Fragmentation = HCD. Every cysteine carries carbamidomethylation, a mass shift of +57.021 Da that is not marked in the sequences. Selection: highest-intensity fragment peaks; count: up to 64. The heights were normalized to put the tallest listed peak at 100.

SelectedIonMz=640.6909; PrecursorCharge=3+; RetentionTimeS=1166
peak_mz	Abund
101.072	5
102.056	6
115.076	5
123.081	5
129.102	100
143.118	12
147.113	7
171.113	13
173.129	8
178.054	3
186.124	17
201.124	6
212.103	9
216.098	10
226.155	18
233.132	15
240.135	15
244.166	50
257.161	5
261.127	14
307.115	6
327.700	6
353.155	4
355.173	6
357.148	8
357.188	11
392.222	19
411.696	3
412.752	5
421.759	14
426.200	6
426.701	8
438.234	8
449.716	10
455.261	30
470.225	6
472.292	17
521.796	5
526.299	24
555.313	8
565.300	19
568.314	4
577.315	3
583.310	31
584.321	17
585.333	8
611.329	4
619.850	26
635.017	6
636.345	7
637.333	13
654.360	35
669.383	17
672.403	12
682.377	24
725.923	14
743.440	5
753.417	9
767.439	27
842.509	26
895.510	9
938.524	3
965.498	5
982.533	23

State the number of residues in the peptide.
18 residues.

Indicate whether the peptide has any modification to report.
Yes, it has cyclisation to pyroglutamate on the N-terminus.

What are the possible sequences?
(-17.03)-QTEKLVAGKSQIQAPNPK (99%)

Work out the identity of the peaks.
Q immonium = 101.072, E immonium = 102.056, y1-H2O = 129.102, internal VA-CO = 143.118, y1 = 147.113, internal VA = 171.113, internal GK = 186.124, internal PN = 212.103, internal SQ = 216.098, y2-H2O = 226.155, y2 = 244.166, internal AGK = 257.161, y4-NH3 = 438.234, y4 = 455.261, b4 = 470.225, y5 = 526.299, a5 = 555.313, b5-H2O = 565.300, b11-H2O++ = 568.314, b11++ = 577.315, b5 = 583.310, y11++ = 584.321, y12-NH3++ = 611.329, y12++ = 619.850, parent-NH3+++ = 635.017, y6-NH3 = 637.333, y6 = 654.360, y13++ = 669.383, b6 = 682.377, y14++ = 725.923, b7 = 753.417, y7 = 767.439, y8 = 895.510, b9 = 938.524, y9-NH3 = 965.498, y9 = 982.533

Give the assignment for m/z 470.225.
m/z 470.225 represents b4, namely the first 4 residues (QTEK), charge 1+.

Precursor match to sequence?
The theoretical m/z is 640.6898, which gives an error of +1.7 ppm.

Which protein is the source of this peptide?
Semenogelin-1 (SEMG1, P04279), residues 377 to 394.